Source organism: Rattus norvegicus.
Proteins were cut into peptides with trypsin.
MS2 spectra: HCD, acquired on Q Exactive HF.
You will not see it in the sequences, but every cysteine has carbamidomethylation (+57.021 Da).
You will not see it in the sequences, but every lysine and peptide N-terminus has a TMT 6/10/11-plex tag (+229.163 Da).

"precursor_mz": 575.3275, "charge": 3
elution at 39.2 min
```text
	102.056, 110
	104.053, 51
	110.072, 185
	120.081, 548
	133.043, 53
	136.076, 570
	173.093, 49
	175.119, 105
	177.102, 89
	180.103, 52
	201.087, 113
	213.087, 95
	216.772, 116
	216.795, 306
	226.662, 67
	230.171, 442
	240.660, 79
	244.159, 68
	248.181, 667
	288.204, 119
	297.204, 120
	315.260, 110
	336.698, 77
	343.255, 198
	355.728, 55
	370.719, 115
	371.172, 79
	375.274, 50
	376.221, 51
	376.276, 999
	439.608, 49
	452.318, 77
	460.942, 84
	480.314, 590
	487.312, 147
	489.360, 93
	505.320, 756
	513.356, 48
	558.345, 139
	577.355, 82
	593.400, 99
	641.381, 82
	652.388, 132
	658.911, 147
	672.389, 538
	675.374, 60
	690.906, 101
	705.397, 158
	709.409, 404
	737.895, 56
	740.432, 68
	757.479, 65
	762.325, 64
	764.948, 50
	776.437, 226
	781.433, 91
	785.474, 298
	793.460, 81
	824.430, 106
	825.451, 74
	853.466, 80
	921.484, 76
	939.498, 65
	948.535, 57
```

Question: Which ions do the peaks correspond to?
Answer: y1 = 376.276, y2 = 505.320, y4 = 705.397, y5 = 776.437, y6 = 939.498, b3 = 558.345, b4 = 672.389, b5 = 785.474, b6 = 948.535, y2-18 = 487.312, y2-18^2 = 244.159, y6-18 = 921.484, a5 = 757.479, E immonium = 102.056, Y immonium = 136.076, cleaved tag = 230.171

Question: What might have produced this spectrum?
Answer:
1) TLNNLYAEAEK (confidence 0.98)

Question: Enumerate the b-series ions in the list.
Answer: b3, b4, b5 and b6.